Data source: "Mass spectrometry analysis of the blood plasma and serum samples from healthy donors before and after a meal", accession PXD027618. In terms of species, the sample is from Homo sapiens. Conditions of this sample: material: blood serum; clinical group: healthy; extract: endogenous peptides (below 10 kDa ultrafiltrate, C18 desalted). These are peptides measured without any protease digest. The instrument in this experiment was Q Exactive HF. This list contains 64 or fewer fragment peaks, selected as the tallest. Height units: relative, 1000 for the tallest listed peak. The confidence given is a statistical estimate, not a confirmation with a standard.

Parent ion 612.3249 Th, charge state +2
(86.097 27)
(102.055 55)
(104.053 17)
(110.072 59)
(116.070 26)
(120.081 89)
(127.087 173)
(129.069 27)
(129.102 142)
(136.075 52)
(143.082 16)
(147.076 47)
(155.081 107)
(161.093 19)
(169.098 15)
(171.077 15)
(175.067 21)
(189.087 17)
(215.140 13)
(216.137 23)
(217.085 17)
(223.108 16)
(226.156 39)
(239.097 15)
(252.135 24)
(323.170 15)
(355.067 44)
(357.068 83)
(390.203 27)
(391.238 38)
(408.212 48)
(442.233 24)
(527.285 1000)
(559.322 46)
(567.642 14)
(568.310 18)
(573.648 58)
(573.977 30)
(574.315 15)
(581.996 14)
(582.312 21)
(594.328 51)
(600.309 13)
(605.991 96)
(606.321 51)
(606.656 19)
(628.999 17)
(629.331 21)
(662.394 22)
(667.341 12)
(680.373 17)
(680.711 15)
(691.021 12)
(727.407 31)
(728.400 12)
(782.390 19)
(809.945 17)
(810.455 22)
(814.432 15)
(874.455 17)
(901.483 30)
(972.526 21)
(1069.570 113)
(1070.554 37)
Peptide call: GPPASSPAPAPKF [0.99]
Chemical formula: C57H86N14O16
Precursor mass error: +0.5 ppm
Matched intensity: 23%
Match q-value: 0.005
Source protein: Zyxin (ZYX, Q15942)
Residues: 254-266
Protein's organism: Homo sapiens
Neutral mass: 1222.635 Da
Order not fixed by the main ion series: G1-P2, P7-A8, P9-A10, P11-F13
Annotated peaks: 120.081 = immonium F; 127.087 = a2; 155.081 = b2; 252.135 = b3; 323.170 = b4; 391.238 = y3; 442.233 = y9-H2O 2+; 559.322 = y5; 727.407 = y7; 728.400 = y7 isotope; 814.432 = y8; 901.483 = y9; 972.526 = y10; 1069.570 = y11